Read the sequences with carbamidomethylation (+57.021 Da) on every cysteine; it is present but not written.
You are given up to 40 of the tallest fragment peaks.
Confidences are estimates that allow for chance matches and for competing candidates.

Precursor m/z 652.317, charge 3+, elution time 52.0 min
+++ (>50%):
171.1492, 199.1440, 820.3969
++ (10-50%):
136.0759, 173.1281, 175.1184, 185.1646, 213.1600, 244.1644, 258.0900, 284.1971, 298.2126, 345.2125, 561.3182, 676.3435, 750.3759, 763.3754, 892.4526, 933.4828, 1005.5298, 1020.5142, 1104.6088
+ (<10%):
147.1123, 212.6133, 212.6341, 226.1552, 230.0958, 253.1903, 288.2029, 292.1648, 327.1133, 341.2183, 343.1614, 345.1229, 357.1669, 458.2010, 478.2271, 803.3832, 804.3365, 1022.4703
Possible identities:
1. YKGEPCSLTVGSDCIIR (confidence 99%)
PTMs: only the fixed ones
Molecular formula: C82H135N23O28S2
Theoretical neutral mass: 1953.9288 Da
Backbone bonds with an ion: 9 of 16
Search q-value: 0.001
From protein: Acyl-[acyl-carrier-protein]--UDP-N-acetylglucosamine O-acyltransferase (lpxA, A0A1I7NFX6)
Location: 75-91
Precursor neutral mass: 1953.929 Da
Labelled peaks: 175.12 -> y1 +R; 288.20 -> y2 +I; 561.32 -> y4 +CI; 676.34 -> y5 +D; 763.38 -> y6 +S; 820.40 -> y7 +G; 1020.51 -> y9 +TV; 292.16 -> b2 +YK; 478.23 -> b4 +GE; 804.34 -> b7-H2O; 327.11 -> internal-PCS-H2O; 345.12 -> internal-PCS; 136.08 -> imm. Y
Likely interfering peptide: VVVIAAGGGSFTPK/2 at m/z 651.87, with 147.11 -> y1; 199.14 -> b2; 244.16 -> y2; 298.21 -> b3; 345.21 -> y3; 750.38 -> y8; 892.45 -> y10; 1005.53 -> y11; 1104.61 -> y12

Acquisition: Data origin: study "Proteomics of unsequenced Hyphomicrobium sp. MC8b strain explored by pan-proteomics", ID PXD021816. The sample comes from Hyphomicrobium sp. MC8b. Sample details: strain: MC8b; material: cells; medium: mineral minimal medium; time: exponential phase; genome: PRJEB40967. The enzyme used for digestion was trypsin. Measurements were performed with Q Exactive HF as the instrument.